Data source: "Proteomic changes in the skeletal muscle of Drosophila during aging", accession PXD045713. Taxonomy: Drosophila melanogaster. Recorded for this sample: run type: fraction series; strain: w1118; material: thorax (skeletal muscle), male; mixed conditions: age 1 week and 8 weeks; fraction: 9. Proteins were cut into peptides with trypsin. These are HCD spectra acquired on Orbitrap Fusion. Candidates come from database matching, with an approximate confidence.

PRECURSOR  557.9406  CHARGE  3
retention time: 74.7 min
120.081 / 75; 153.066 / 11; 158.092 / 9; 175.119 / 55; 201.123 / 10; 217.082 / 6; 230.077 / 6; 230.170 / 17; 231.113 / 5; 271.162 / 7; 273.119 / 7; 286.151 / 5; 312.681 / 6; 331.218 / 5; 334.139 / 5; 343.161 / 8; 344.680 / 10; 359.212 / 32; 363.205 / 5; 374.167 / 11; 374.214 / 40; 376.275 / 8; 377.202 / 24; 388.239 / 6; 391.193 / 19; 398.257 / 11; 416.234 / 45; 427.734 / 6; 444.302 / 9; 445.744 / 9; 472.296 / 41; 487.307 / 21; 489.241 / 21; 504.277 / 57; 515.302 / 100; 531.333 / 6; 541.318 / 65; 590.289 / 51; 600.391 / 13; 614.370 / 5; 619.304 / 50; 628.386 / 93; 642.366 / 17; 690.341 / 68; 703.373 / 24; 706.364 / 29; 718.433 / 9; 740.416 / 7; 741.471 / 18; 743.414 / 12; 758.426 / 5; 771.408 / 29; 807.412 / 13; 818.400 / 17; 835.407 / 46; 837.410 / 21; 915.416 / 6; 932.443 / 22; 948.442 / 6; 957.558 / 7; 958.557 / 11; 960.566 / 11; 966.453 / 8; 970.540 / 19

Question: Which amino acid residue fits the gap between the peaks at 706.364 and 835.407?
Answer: The two peaks differ by 129.043; this matches glutamate (E), residue mass 129.043.

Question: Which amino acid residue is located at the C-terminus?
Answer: Arginine, i.e. R.

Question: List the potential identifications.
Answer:
1. [+229.1629]-ELSM[+15.9949]EFADITDR (0.99)

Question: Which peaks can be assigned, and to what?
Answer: 120.08 (imm F); 158.09 (y1-NH3); 175.12 (y1); 201.12 (internal-LS); 217.08 (internal-TD); 230.17 (tag ion); 273.12 (y2-NH3); 331.22 (a1); 334.14 (internal-FAD); 359.21 (b1); 374.17 (y3-NH3); 391.19 (y3); 444.30 (a2); 472.30 (b2); 504.28 (y4); 531.33 (a3); 541.32 (b3-H2O); 619.30 (y5); 642.37 (b4-CH4SO); 690.34 (y6); 706.36 (b4); 771.41 (b5-CH4SO); 807.41 (a5); 835.41 (b5); 837.41 (y7); 948.44 (y8-H2O); 966.45 (y8)

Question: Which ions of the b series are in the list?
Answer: b1, b2, b4 and b5.

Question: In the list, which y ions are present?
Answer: y1, y3, y4, y5, y6, y7 and y8.

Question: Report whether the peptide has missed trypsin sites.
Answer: No.

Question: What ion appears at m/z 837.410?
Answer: m/z 837.410 is identified as y7, representing the last 7 residues (FADITDR), charge 1+.